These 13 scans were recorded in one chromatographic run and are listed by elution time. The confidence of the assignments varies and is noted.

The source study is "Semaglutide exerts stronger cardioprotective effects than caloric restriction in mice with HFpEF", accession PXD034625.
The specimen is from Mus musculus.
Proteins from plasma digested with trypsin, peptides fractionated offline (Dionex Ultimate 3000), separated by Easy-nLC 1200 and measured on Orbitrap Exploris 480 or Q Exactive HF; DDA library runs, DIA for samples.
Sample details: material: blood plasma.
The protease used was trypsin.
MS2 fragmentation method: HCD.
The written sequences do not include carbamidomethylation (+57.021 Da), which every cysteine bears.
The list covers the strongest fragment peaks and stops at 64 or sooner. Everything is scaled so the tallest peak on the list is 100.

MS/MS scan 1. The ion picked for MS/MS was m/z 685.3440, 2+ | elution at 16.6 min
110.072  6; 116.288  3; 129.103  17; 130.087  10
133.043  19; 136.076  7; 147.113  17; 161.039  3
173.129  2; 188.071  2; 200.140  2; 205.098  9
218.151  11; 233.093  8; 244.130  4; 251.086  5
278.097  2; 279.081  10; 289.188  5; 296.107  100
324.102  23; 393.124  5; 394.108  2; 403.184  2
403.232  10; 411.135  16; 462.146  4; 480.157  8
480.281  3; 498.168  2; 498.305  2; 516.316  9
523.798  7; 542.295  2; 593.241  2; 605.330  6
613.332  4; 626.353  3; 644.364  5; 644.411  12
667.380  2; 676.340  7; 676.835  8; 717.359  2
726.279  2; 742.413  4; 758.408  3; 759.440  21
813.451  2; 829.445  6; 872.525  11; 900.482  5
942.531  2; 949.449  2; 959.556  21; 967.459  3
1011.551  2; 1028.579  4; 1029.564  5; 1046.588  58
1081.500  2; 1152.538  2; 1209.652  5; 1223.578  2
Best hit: CYSSIDKLNAAK
Confidence: 99%
Modifications: only the fixed ones
Formula: C58H96N16O20S
Theoretical neutral mass: 1368.6708 Da
Precursor error: +2.0 ppm
Cleavages seen: 11 of 11
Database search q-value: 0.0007
Ions assigned:
296.107  a2
1046.588  y10
324.102  b2
759.440  y7
959.556  y9
133.043  a1
147.113  y1
129.103  y1-H2O
411.135  b3
644.411  y6
218.151  y2
872.525  y8
403.232  y4
130.087  y1-NH3
516.316  y5
676.835  precursor-NH3^2
480.157  b4-H2O
676.340  precursor-H2O^2
523.798  y10^2
136.076  Imm-Y
605.330  y11^2
289.188  y3
1209.652  y11
393.124  b3-H2O
1029.564  y10-NH3
742.413  y7-NH3
244.130  internal DK
1028.579  y10-H2O
967.459  b8
480.281  y9^2
403.184  internal SSID
1152.538  b10
726.279  b6
593.241  b5-H2O
498.168  b4
200.140  y2-H2O
1081.500  b9
949.449  b8-H2O
942.531  y9-NH3
1223.578  b11

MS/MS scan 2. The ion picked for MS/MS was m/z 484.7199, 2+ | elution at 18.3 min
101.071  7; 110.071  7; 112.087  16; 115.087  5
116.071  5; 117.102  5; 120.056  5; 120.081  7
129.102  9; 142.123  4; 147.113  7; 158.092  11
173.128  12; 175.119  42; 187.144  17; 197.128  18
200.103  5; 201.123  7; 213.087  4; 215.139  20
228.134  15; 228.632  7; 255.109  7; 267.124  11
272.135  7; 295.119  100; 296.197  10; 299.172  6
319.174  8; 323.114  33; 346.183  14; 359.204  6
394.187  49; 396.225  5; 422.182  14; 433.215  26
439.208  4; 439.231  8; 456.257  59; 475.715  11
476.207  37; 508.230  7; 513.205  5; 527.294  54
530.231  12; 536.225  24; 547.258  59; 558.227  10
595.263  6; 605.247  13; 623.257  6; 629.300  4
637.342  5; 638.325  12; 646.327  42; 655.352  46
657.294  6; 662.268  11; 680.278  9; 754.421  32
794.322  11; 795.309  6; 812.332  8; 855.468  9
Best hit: unidentified

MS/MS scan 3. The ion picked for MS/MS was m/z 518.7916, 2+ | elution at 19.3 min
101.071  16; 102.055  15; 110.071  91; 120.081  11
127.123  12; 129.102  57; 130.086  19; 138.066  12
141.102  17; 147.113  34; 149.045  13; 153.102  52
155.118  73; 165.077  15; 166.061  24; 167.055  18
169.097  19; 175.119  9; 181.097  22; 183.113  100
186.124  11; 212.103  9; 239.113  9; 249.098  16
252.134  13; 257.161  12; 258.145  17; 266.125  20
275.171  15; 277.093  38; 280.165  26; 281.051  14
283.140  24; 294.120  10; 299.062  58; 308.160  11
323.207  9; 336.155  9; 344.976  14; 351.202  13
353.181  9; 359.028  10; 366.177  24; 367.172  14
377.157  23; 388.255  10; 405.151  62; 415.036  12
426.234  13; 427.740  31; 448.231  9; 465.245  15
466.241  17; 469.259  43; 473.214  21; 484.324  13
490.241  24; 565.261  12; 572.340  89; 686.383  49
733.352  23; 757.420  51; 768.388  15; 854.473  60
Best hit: (+26)-VGPANPSLQK
Confidence: 80%
Ions assigned:
183.113  b2
572.340  y5
155.118  a2
854.473  y8
129.102  y1-H2O
757.420  y7
686.383  y6
147.113  y1
427.740  y8^2
280.165  b3
283.140  internal PAN
130.086  y1-NH3
258.145  y2-NH3
101.071  Imm-Q
275.171  y2
465.245  b5
426.234  internal PSLQ
351.202  b4
257.161  y2-H2O
388.255  y3
323.207  a4

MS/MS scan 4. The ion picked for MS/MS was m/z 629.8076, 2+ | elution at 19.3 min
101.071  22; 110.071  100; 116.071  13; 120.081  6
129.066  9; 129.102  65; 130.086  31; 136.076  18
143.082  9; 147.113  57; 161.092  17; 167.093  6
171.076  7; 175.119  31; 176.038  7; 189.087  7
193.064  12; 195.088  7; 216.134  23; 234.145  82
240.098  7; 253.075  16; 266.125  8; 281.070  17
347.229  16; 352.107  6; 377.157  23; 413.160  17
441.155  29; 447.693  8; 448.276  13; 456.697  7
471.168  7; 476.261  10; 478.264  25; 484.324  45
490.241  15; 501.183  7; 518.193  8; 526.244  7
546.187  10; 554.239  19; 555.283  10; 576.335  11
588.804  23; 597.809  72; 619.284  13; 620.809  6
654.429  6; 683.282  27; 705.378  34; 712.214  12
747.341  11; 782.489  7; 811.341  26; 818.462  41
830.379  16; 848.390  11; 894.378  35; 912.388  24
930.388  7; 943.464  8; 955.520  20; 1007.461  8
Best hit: (fo)-M(ox)QHLEQTLSK
Confidence: 90%
Modifications: formylation on the N-terminus and oxidation on M1
Formula: C52H87N15O19S
Theoretical neutral mass: 1257.6023 Da
Precursor error: -1.3 ppm
Cleavages seen: 9 of 9
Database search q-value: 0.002
Ions assigned:
110.071  Imm-H
234.145  y2
597.809  precursor-CH4SO^2
129.102  y1-H2O
147.113  y1
818.462  y7
894.378  b7-H2O
705.378  y6
130.086  y1-NH3
441.155  b3
683.282  b5
811.341  b6
478.264  y8^2
912.388  b7
216.134  y2-H2O
377.157  b3-CH4SO
101.071  Imm-Q
955.520  y8
554.239  b4
413.160  a3
347.229  y3
490.241  b4-CH4SO
619.284  b5-CH4SO
448.276  y4
576.335  y5
848.390  b7-CH4SO
747.341  b6-CH4SO
1007.461  b8-H2O
266.125  internal QH
447.693  b7-H2O^2
176.038  b1
526.244  a4
240.098  b2-CH4SO
456.697  b7^2
620.809  precursor-H2O^2

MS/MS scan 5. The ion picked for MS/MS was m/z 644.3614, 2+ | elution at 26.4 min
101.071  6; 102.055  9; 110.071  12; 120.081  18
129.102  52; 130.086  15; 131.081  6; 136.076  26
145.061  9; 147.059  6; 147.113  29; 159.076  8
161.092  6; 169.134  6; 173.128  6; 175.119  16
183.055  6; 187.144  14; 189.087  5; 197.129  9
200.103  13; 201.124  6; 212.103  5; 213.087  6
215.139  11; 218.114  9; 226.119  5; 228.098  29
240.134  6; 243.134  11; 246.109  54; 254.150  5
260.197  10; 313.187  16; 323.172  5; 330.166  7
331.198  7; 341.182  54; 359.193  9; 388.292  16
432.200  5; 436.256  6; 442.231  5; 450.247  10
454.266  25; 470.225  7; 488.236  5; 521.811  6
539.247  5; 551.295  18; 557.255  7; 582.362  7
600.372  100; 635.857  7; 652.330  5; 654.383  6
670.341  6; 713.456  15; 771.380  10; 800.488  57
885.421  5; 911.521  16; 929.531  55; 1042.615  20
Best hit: SGTLESIPDKLK
Confidence: 99%
Modifications: none
Formula: C56H98N14O20
Theoretical neutral mass: 1286.7082 Da
Precursor error: +0.1 ppm
Cleavages seen: 9 of 11
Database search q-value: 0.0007
Ions assigned:
600.372  y5
800.488  y7
929.531  y8
341.182  b4-H2O
246.109  b3
129.102  y1-H2O
228.098  b3-H2O
147.113  y1
454.266  internal IPDK
1042.615  y9
911.521  y8-H2O
388.292  y3
130.086  y1-NH3
713.456  y6
187.144  internal TL-CO
243.134  internal LE
215.139  internal TL
260.197  y2
218.114  a3
145.061  b2
102.055  Imm-E
359.193  b4
197.129  internal TL-H2O
159.076  internal GT
582.362  y5-H2O
470.225  b5-H2O
330.166  internal LES
331.198  a4
557.255  b6-H2O
521.811  y9^2
201.124  internal SI
173.128  internal SI-CO
670.341  b7-H2O
213.087  internal PD
131.081  internal GT-CO
488.236  b5

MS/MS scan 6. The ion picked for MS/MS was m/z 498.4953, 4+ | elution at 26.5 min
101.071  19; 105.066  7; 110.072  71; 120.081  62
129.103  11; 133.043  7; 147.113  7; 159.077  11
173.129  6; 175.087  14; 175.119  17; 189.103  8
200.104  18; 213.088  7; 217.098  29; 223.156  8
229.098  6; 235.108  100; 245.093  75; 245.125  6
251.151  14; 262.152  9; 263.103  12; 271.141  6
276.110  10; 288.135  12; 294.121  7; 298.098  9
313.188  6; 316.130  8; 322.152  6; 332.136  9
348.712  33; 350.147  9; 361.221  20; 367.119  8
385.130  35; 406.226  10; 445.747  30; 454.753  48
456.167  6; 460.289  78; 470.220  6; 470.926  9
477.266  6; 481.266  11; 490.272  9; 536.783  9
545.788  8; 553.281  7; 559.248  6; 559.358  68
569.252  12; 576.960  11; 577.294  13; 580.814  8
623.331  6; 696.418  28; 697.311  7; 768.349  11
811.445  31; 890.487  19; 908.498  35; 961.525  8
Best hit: DFASCHLAQAPN(-nh3)HVVVSR
Confidence: 75%
Ions assigned:
235.108  a2
460.289  y4
245.093  b2-H2O
110.072  Imm-H
559.358  y5
120.081  Imm-F
385.130  internal SCH
348.712  y6^2
445.747  y8^2
696.418  y6
361.221  y3
890.487  y8
101.071  Imm-Q
200.104  internal AQ
175.119  y1
251.151  internal HL
577.294  y16^3 13C
263.103  b2
481.266  y9^2
159.077  internal AS
576.960  y16^3
470.926  y13^3
332.136  internal PN(-nh3)H
298.098  internal CH
262.152  y2
536.783  y10-NH3^2
316.130  b3-H2O
580.814  y11^2
961.525  y9
223.156  internal HL-CO
367.119  internal SCH-H2O
133.043  Imm-C(cam)
553.281  y15^3
271.141  internal AQA
313.188  internal LAQ
245.125  y2-NH3
456.167  internal ASCH

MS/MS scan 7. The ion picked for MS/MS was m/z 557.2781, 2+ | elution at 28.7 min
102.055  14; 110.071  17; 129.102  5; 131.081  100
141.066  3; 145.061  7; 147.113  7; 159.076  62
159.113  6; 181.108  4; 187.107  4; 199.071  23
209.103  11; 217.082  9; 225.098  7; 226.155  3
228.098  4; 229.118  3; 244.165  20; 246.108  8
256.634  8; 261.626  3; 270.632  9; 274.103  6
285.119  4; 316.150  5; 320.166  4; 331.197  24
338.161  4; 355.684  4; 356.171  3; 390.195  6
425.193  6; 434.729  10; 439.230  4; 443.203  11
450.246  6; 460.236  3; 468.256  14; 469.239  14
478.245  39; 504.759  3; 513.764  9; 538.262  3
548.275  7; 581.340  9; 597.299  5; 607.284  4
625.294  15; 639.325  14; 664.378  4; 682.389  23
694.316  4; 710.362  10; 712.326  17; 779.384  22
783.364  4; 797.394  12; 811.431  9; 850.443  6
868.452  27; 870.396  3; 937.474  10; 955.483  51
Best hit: SASGETLHSPK
Confidence: 99%
Modifications: none
Formula: C46H76N14O18
Theoretical neutral mass: 1112.5462 Da
Precursor error: -4.1 ppm
Cleavages seen: 10 of 10
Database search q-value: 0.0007
Ions assigned:
131.081  a2
159.076  b2
955.483  y9
478.245  y9^2
868.452  y8
331.197  y3
682.389  y6
244.165  y2
110.071  Imm-H
468.256  y4
102.055  Imm-E
469.239  y9-H2O^2
434.729  y8^2
937.474  y9-H2O
811.431  y7
513.764  y10^2
581.340  y5
246.108  b3
147.113  y1
548.275  precursor-H2O^2
145.061  internal SG
225.098  internal HS
450.246  y4-H2O
274.103  internal SGE
850.443  y8-H2O
129.102  y1-H2O
783.364  b8
439.230  internal TLHS
285.119  b4-H2O
664.378  y6-H2O
228.098  b3-H2O
504.759  y10-H2O^2
870.396  b9
141.066  b2-H2O
226.155  y2-H2O

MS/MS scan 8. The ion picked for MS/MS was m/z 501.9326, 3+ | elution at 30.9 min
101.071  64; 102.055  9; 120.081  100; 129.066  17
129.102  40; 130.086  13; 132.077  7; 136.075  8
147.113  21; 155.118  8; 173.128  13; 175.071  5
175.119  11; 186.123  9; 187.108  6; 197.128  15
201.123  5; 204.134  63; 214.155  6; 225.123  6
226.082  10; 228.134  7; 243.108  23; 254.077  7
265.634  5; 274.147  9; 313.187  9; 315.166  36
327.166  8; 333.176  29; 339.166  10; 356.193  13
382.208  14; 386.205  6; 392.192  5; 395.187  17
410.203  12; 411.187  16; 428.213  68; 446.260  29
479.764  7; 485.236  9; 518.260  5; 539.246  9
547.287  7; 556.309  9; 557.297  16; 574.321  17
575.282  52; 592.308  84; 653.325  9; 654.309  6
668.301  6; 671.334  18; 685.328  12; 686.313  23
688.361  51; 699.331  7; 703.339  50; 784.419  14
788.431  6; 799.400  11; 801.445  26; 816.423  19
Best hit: (+26)-KGTDFQLNQLEGK
Confidence: 90%
Modifications: an acetaldehyde adduct on the N-terminus
Theoretical neutral mass: 1502.7729 Da
Precursor error: +2.0 ppm
Cleavages seen: 11 of 12
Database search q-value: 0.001
Ions assigned:
120.081  Imm-F
428.213  b4
101.071  Imm-Q
204.134  y2
575.282  b5
688.361  y6
703.339  b6
129.102  y1-H2O
315.166  y3-H2O
446.260  y4
333.176  y3
801.445  y7
686.313  b6-NH3
243.108  internal NQ
147.113  y1
816.423  b7
671.334  y6-NH3
574.321  y5
557.297  y5-NH3
411.187  b4-NH3
784.419  y7-NH3
356.193  internal QLN
130.086  y1-NH3
410.203  b4-H2O
685.328  b6-H2O
799.400  b7-NH3
313.187  b3
186.123  y2-H2O
485.236  internal NQLE
556.309  y5-H2O
102.055  Imm-E
155.118  b1
228.134  internal LN
547.287  a5
187.108  y2-NH3
788.431  a7

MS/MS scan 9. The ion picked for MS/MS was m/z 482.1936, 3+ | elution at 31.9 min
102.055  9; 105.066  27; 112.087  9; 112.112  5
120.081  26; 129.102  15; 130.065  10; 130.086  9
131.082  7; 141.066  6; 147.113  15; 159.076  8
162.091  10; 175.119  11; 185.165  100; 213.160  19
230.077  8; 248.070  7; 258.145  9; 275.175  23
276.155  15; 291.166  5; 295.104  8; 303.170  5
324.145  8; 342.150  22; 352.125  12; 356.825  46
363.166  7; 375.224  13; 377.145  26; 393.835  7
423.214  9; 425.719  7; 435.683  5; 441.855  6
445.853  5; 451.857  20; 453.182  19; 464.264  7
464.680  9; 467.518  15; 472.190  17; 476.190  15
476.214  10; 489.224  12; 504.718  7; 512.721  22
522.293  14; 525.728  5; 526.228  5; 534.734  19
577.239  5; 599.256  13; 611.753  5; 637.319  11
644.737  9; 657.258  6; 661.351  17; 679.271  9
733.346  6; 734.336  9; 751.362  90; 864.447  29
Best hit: unknown

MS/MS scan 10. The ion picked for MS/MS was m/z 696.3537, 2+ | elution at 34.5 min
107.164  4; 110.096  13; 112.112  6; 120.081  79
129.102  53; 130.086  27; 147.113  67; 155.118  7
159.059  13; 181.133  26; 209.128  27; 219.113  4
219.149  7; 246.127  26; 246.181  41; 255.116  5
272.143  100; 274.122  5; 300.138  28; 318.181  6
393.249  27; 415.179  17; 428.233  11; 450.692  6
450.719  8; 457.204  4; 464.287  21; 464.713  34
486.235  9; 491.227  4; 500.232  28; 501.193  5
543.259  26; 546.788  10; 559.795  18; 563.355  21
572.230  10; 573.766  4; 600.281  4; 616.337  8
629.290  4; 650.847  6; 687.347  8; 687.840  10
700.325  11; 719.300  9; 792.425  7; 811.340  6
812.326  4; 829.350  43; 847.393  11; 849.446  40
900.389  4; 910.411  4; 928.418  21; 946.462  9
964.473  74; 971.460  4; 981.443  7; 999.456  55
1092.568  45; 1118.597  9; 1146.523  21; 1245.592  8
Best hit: (+26)-CLKDGGGDVAFVK
Confidence: 25%
Ions assigned:
272.143  a2
120.081  Imm-F
964.473  y10
147.113  y1
999.456  b10
129.102  y1-H2O
1092.568  y11
829.350  b8
246.181  y2
849.446  y9
464.713  b9^2
300.138  b2
500.232  b10^2
393.249  y3
130.086  y1-NH3
543.259  b4
464.287  y4
563.355  y5
1146.523  b11
928.418  b9
415.179  b8^2
159.059  a1
428.233  b3
546.788  y11^2
687.840  precursor-NH3^2
946.462  y10-H2O
687.347  precursor-H2O^2
1245.592  b12
981.443  b10-H2O
792.425  y8
318.181  internal VAF
811.340  b8-H2O
491.227  b10-H2O^2
812.326  b8-NH3
573.766  b11^2
971.460  a10
910.411  b9-H2O
600.281  b5
219.113  internal AF

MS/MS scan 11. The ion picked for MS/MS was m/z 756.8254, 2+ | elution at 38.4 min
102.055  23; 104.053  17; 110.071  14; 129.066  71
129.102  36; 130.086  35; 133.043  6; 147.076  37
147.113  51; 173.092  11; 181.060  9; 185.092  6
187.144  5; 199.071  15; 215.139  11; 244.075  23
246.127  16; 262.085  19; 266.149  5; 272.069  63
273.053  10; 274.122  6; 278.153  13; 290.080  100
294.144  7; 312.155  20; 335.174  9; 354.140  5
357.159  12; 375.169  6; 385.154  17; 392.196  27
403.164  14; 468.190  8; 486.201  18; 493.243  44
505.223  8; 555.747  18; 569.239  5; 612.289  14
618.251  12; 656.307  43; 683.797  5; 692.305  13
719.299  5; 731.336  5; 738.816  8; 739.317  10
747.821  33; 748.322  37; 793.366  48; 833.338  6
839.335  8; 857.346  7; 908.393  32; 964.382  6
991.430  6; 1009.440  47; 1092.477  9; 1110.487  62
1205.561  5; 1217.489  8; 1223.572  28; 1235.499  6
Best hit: ECLTTDHYTGGMK
Confidence: 99%
Modifications: only the fixed ones
Formula: C62H97N17O23S2
Theoretical neutral mass: 1511.6385 Da
Precursor error: -1.5 ppm
Cleavages seen: 12 of 12
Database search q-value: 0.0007
Ions assigned:
290.080  b2
272.069  b2-H2O
1110.487  y10
147.113  y1
793.366  y7
1009.440  y9
493.243  y5
656.307  y6
748.322  precursor-H2O^2 13C
129.102  y1-H2O
130.086  y1-NH3
747.821  precursor-H2O^2
908.393  y8
1223.572  y11
392.196  y4
102.055  a1
262.085  a2
555.747  y10^2
486.201  b4-H2O
385.154  b3-H2O
104.053  Imm-M
246.127  internal CL-CO
110.071  Imm-H
612.289  y11^2
403.164  b3
692.305  y12^2
278.153  y2
618.251  b11^2
215.139  internal LT
335.174  y3
1092.477  y10-H2O
505.223  y9^2
839.335  b7-H2O
1217.489  b11-H2O
857.346  b7
133.043  Imm-C(cam)
991.430  y9-H2O
375.169  a3
274.122  internal CL
1235.499  b11
187.144  internal LT-CO
683.797  y12-NH3^2
354.140  internal TDH
1205.561  y11-H2O

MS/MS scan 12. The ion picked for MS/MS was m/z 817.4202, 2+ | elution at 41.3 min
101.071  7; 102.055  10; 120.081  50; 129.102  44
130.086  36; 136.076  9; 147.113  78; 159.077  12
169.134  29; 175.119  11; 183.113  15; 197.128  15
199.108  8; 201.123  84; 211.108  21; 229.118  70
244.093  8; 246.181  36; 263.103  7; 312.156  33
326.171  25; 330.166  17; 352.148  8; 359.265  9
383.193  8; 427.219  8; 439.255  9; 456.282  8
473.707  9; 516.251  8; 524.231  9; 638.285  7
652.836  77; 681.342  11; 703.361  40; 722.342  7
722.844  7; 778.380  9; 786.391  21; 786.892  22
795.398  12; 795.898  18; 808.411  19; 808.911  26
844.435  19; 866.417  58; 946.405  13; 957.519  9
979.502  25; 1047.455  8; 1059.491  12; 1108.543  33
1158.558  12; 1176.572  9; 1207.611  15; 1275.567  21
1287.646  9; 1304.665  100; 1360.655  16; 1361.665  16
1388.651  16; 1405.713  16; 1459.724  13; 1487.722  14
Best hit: EVTPVELPNCNLVK with a sodium ion in place of a proton (+21.982 Da) (unlocalised)
Confidence: 90%
Ions assigned:
1304.665  y11
201.123  a2
147.113  y1
652.836  y11^2
229.118  b2
129.102  y1-H2O
703.361  y12^2
130.086  y1-NH3
246.181  y2
1108.543  y9
312.156  b3-H2O
169.134  internal PV-CO
808.911  precursor-H2O^2 13C
1275.567  b11
211.108  b2-H2O
808.411  precursor-H2O^2
844.435  y7
330.166  b3
1361.665  a12 13C
1388.651  b12
1360.655  a12
1405.713  y12
197.128  internal PV
1207.611  y10
1487.722  b13
1459.724  a13
102.055  a1
1287.646  y11-NH3
957.519  y8
359.265  y3
427.219  b4
199.108  internal TP
456.282  y4-NH3

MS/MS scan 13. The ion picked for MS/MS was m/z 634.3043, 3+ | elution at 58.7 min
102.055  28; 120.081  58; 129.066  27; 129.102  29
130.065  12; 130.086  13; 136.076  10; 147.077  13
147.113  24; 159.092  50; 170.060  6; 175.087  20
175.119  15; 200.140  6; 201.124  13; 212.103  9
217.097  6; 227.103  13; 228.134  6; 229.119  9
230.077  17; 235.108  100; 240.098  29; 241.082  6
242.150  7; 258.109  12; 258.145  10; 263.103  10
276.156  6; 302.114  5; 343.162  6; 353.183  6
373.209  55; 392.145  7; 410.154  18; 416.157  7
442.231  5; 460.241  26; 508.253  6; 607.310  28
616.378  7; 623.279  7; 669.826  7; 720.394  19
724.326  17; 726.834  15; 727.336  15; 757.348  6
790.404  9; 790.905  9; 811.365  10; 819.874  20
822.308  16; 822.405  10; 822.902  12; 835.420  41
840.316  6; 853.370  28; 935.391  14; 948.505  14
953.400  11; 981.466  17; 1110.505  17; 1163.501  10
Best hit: EQLQDM(ox)GLIDLFSPEK with a sodium ion in place of a proton (+21.982 Da) (unlocalised)
Confidence: 90%
Ions assigned:
235.108  internal FS
120.081  Imm-F
373.209  y3
835.420  y7
240.098  b2-H2O
129.102  y1-H2O
607.310  y5
102.055  a1
460.241  y4
147.113  y1
720.394  y6
822.308  b7-H2O
948.505  y8
935.391  b8-H2O
201.124  internal ID-CO
227.103  internal PE
130.086  y1-NH3
258.109  b2
822.902  y14^2 13C
953.400  b8
822.405  y14^2
258.145  y2-H2O
1163.501  b10-H2O
790.905  y14-CH4SO^2 13C
229.119  internal ID
790.404  y14-CH4SO^2
242.150  internal QL
276.156  y2
353.183  b3-H2O
217.097  internal FS-H2O
840.316  b7
241.082  b2-NH3
757.348  y13-NH3^2
442.231  y4-H2O